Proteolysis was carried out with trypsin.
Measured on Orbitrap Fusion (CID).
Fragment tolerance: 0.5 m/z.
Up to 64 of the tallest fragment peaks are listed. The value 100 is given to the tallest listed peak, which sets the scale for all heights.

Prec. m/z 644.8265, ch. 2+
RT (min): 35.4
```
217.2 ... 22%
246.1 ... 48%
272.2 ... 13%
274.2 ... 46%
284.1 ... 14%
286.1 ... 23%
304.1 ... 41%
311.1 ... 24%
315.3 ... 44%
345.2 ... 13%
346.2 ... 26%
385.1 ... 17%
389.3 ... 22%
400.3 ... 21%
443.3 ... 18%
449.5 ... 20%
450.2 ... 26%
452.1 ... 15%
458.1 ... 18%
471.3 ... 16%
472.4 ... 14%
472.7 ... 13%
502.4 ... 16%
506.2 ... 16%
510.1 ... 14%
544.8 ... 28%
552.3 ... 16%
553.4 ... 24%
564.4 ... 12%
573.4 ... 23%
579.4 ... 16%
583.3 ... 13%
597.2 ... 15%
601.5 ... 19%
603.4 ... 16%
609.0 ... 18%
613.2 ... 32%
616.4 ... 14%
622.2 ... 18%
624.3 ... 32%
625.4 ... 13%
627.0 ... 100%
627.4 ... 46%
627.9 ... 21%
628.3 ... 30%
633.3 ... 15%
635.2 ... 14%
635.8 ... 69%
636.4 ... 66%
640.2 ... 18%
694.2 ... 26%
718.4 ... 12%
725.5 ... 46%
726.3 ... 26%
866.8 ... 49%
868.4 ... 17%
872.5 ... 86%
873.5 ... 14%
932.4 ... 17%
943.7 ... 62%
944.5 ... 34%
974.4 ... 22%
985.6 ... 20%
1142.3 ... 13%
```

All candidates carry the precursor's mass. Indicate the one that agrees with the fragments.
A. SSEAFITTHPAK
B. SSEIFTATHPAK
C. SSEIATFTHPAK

(B)
Matched b and y fragment ions: 10 for A, 12 for B and 9 for C.

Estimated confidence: secure
Fragment matches: y8 (872.5); parent-18^2 (635.8); y7 (725.5); y3 (315.3); b3 (304.1); y6 (624.3); y7 isotope (726.3); y5 (553.4); b3-18 (286.1); b9 (974.4); a4 (389.3); y9 (985.6); y11^2 (601.5); y8 isotope (873.5); y6 isotope (625.4); b5 (564.4); b7-18 (718.4)